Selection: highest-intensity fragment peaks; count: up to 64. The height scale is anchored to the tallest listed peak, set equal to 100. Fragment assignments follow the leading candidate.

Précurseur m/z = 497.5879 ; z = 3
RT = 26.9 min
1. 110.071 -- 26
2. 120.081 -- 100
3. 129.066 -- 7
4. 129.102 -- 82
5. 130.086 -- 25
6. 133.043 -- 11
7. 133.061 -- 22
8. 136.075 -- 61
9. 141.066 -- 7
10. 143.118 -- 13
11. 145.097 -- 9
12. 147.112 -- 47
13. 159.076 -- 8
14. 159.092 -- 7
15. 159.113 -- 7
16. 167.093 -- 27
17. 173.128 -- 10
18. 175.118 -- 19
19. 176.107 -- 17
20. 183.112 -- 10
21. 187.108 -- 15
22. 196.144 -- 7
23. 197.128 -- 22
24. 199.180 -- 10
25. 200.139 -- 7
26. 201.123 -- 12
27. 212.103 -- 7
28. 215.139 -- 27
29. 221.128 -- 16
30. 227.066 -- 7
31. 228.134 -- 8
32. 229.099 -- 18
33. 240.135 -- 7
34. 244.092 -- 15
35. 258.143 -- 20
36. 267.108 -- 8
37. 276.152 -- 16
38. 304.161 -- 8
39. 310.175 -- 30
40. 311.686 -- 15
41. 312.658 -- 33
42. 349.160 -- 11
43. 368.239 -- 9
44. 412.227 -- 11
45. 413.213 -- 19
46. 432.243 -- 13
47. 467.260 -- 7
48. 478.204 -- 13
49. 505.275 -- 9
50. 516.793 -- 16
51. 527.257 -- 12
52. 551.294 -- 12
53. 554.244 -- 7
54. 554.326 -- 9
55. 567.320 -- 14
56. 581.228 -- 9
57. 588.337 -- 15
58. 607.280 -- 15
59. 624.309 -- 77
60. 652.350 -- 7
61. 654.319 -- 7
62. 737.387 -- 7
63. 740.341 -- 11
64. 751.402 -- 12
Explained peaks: y(1) +K 147.112, y(2) +Y 310.175, y(4) +ED 554.244, y(6) +SV 740.341, b(4) 551.294, b(4)++ 276.152, b(6) +VT 751.402, y(1)-H2O 129.102, y(1)-NH3 130.086, a(1) 167.093, imm(H) 110.071, imm(Y) 136.075
First choice: [Carbamidomethyl]-HKLDVTSVEDYK (long shot)
Precursor neutral mass: 1489.742 Da

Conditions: The sample originates from Homo sapiens. Sample conditions: strain: UM-UC-3; material: cultured cells; genotype: HDAC5 overexpression (lentiviral); health: urothelial carcinoma; medium: DMEM GlutaMAX with 10% fetal calf serum. The enzyme used for digestion was trypsin. Mass spectrometer: Q Exactive. Fragmentation method: HCD.